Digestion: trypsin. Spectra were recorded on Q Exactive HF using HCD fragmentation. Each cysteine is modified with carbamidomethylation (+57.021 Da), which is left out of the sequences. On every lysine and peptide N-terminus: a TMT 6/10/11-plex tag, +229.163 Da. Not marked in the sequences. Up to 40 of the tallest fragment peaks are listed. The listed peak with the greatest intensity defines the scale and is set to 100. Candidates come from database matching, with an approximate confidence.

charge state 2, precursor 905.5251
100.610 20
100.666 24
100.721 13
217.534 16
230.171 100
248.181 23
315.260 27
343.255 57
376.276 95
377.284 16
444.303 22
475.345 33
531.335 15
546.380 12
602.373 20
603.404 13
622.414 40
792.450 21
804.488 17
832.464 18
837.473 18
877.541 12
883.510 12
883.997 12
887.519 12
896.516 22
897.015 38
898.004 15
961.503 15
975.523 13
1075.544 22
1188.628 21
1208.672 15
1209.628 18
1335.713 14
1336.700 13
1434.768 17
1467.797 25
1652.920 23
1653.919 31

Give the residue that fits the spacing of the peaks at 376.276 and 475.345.
Gap: 99.069 | Match: valine (V) | Residue mass: 99.068

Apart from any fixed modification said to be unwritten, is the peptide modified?
None.

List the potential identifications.
1. ITSATEENIFVK (99%)

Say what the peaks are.
230.171 whole tag
315.260 a1
343.255 b1
376.276 y1
444.303 b2
475.345 y2
531.335 b3
602.373 b4
622.414 y3
832.464 b6
896.516 p-H2O^2+
897.015 p-NH3^2+
961.503 b7
1075.544 b8
1188.628 b9
1208.672 y8
1335.713 b10
1434.768 b11
1467.797 y11

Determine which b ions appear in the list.
b1, b2, b3, b4, b6, b7, b8, b9, b10 and b11.

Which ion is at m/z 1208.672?
Peak at m/z 1208.672, assigned y8: the last 8 residues (TEENIFVK), charge 1+.

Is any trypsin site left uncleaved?
None present.

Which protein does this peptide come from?
Complement C5 (C5, P08650), residues 1569 to 1580 (shared; other genes: 1).